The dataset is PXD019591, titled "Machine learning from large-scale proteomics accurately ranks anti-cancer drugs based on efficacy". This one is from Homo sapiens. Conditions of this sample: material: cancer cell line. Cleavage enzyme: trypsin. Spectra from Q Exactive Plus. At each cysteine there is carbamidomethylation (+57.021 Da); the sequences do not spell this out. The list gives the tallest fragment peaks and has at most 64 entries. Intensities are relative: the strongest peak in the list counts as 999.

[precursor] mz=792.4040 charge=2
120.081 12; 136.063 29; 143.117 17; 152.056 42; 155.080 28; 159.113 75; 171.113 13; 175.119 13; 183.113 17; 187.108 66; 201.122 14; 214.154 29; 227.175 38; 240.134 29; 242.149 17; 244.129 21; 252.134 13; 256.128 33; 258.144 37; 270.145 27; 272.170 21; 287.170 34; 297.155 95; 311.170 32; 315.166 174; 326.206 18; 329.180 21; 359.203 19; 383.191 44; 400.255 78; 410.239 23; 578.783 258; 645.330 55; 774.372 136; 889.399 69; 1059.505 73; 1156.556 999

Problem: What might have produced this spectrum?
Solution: SVAGIPGLDEANTSPR
Probability: 99%

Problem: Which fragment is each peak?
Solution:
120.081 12 n/a; 136.063 29 n/a; 143.117 17 internal VA-CO; 152.056 42 n/a; 155.080 28 internal PG; 159.113 75 a2; 171.113 13 internal VA; 175.119 13 y1; 183.113 17 n/a; 187.108 66 b2; 201.122 14 n/a; 214.154 29 n/a; 227.175 38 n/a; 240.134 29 b3-H2O; 242.149 17 internal AGI; 244.129 21 n/a; 252.134 13 n/a; 256.128 33 n/a; 258.144 37 b3; 270.145 27 n/a; 272.170 21 y2; 287.170 34 a4; 297.155 95 b4-H2O; 311.170 32 n/a; 315.166 174 b4; 326.206 18 n/a; 329.180 21 n/a; 359.203 19 y3; 383.191 44 internal PGLD; 400.255 78 n/a; 410.239 23 b5-H2O; 578.783 258 y11^2+; 645.330 55 y6; 774.372 136 y7; 889.399 69 y8; 1059.505 73 y10; 1156.556 999 y11

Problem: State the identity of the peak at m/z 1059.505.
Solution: The annotation at m/z 1059.505 is y10, which stands for the last 10 residues (GLDEANTSPR), charge 1+.

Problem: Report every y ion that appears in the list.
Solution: y1, y2, y3, y6, y7, y8, y10 and y11.

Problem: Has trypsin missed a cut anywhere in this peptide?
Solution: Missed sites: 0.